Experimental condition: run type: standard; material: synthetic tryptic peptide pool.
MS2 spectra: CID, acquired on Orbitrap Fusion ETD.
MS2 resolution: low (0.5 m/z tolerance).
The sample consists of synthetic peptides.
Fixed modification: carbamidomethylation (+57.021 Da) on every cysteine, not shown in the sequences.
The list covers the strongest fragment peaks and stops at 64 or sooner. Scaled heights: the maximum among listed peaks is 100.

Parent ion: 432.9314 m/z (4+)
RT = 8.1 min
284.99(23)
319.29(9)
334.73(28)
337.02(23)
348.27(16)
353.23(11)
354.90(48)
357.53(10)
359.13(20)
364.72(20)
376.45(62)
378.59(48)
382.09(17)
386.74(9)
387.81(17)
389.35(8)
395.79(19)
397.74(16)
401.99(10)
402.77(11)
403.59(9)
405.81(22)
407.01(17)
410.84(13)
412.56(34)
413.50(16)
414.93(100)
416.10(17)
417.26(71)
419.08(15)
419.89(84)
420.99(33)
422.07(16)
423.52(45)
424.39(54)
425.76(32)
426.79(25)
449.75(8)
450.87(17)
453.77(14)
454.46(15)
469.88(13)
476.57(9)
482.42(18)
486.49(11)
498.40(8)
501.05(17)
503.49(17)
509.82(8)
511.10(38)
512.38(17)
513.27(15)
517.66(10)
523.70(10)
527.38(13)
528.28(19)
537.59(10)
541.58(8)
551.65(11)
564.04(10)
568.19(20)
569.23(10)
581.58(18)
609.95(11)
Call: FHGGKSHYSCGGCM(ox)K
Certainty: 0.99
Not ruled out: -
Formula: C71H105N23O22S3; Calculated mass: 1727.6967 Da; Share of listed intensity explained: 11%; Cleavages seen: 4 of 14; Measured neutral mass: 1727.696 Da
Explained peaks: 284.99 is b2 | 376.45 is b7 2+ | 511.10 is y4 | 568.19 is y5 | 569.23 is y5 13C